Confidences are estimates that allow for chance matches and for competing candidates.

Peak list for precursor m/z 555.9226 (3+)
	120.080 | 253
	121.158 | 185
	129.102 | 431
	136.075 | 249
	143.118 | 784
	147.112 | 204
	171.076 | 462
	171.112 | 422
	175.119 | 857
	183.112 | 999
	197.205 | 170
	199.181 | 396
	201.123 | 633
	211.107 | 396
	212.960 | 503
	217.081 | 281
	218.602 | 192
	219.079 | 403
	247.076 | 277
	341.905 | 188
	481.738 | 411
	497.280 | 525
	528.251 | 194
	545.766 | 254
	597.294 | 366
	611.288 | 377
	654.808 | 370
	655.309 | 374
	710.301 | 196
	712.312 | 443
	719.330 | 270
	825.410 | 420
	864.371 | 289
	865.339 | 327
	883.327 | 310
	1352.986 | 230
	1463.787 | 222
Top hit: EVESMGAHLN[Deamidated]AYSTR (prob. 98%)
Calculated mass: 1664.7464 Da; Error: -0.3 ppm; Matched intensity: 36%; Bonds covered: 8 of 14; Taxon: Bos taurus
Assignments: imm Y (136.075), y1 (175.119), a2 (201.123), b2-H2O (211.107), y8^2+ (481.738), y10^2+ (545.766), y5 (597.294), y11^2+ (611.288), y12^2+ (654.808), y12^2+ M+1 (655.309), y13^2+ (719.330), y7 (825.410)

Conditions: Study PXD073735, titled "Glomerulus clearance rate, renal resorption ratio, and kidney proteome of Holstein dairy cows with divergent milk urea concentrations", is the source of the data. The sample material stems from Bos taurus. Recorded for this sample: strain: German Holstein; material: kidney cortex and medulla; medium: total mixed ration, 15% crude protein. The digestion used trypsin. The mass spectrometer used for acquisition was Q Exactive HF.